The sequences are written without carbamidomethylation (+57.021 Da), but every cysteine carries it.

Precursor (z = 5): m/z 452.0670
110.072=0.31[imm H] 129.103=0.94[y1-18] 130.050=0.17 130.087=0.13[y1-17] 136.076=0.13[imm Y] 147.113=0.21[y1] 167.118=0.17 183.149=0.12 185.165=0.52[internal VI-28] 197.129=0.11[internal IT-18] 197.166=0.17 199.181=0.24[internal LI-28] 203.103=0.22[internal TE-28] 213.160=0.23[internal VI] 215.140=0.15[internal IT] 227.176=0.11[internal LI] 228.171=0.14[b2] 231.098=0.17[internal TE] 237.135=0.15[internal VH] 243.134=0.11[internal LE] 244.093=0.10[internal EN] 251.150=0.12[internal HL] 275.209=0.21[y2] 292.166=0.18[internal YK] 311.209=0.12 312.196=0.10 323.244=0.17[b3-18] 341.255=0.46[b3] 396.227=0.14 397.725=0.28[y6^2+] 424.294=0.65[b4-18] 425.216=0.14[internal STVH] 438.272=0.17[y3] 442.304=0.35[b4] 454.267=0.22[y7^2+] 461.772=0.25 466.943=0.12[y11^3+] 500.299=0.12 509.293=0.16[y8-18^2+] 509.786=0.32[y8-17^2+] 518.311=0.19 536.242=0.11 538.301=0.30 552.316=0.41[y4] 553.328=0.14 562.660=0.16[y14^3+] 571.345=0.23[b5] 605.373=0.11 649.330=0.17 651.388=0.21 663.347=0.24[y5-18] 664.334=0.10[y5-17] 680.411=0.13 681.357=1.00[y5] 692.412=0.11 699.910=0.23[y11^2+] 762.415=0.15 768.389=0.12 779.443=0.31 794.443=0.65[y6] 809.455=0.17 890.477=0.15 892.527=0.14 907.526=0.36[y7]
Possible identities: {"KVITESTVHLIQLLENYKK": "very high"}
Modified residues: none
Formula: C103H174N26O30
Mass error: +4.3 ppm
Matched intensity: 74%
Cleavages seen: 12 of 18
Precursor neutral mass: 2255.299 Da

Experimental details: The sample comes from Homo sapiens. The protease here was trypsin. Which fragmentation method? HCD.